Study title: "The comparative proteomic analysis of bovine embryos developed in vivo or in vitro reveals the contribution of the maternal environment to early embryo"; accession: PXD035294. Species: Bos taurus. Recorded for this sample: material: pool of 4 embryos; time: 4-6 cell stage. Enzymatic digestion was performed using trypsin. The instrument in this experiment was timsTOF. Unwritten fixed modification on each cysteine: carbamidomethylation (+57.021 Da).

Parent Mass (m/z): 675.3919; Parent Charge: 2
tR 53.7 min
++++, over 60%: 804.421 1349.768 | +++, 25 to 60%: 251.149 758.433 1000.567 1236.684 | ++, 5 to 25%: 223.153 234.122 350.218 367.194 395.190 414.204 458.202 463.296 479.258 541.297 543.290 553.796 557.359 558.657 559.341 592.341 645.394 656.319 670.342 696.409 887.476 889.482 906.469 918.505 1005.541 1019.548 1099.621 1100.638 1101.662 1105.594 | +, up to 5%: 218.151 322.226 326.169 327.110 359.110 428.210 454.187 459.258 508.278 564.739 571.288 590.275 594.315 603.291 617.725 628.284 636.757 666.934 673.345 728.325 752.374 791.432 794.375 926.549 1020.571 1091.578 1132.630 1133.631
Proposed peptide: LHVLEAQDLIAK
Estimated confidence: confident, 99%
Close rivals: nothing close
Formula: C61H104N16O18; Mass error: -1.6 ppm; Matched intensity: 54%; Bonds covered: 9 of 11; Protein: Extended synaptotagmin-1 (ESYT1, A0AAF6DMB5); Location: 664-675
Fragment annotation: y(2) 218.151 | a(2) 223.153 | b(2) 251.149 | a(3) 322.226 | b(3) 350.218 | int AQDL 428.210 | b(4) 463.296 | int HVLE 479.258 | y(5) 559.341 | b(5) 592.341 | y(7) 758.433 | b(7) 791.432 | y(8) 887.476 | b(8) 906.469 | y(9) 1000.567 | b(9) 1019.548 | y(10) 1099.621 | b(10) 1132.630 | b(10) isotope 1133.631 | y(11) 1236.684 | p 1349.768